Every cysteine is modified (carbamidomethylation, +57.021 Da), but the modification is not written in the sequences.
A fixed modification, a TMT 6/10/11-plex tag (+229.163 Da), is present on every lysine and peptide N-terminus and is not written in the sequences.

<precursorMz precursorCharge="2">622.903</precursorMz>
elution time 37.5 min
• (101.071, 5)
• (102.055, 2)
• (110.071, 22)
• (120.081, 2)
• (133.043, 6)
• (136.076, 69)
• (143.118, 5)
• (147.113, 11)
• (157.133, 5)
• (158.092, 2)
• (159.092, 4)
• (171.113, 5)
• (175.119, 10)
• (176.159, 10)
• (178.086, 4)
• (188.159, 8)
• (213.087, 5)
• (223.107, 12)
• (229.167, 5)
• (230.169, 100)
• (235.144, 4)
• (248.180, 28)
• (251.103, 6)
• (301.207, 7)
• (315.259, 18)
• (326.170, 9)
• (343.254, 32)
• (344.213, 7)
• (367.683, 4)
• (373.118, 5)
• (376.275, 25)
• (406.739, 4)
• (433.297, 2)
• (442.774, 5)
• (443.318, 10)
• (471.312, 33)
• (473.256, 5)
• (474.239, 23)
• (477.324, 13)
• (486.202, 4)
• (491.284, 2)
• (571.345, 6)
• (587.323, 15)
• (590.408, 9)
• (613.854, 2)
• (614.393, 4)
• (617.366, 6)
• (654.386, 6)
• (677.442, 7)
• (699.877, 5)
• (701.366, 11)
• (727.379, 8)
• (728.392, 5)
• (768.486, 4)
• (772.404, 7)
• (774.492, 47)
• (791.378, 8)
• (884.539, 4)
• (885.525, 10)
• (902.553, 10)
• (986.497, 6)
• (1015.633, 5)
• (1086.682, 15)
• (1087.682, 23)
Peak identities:
y1 +K 376.28
y2 +T 477.32
y3 +L 590.41
y4 +S 677.44
y5 +P 774.49
y6 +Q 902.55
b1 +I 343.25
b2 +Q 471.31
b5 +PSL 768.49
y6-H2O 884.54
y6-NH3 885.53
y6-H2O 2+ 442.77
a1 315.26
a2 443.32
parent-NH3 2+ 614.39
imm Q 101.07
cleaved tag 230.17
Call: IQPSLTK, probability 99%
Modifications: only the fixed ones
Chemical formula: C51[13C]8H103N11[15N]2O15
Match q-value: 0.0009
From protein: F-box only protein 38 (FBXO38, Q6PIJ6)
Position in protein: 327-333

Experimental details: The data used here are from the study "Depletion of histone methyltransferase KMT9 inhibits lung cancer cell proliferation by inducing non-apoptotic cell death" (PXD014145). Taxon: Homo sapiens. Conditions of this sample: strain: A549; material: cells; time: 3 days after transfection; medium: DMEM with 10% fetal calf serum; mixed conditions: siControl and siKMT9alpha knock-down, 4 replicates each. Proteolysis was carried out with trypsin. Fragmentation was carried out by HCD, with Q Exactive as the instrument.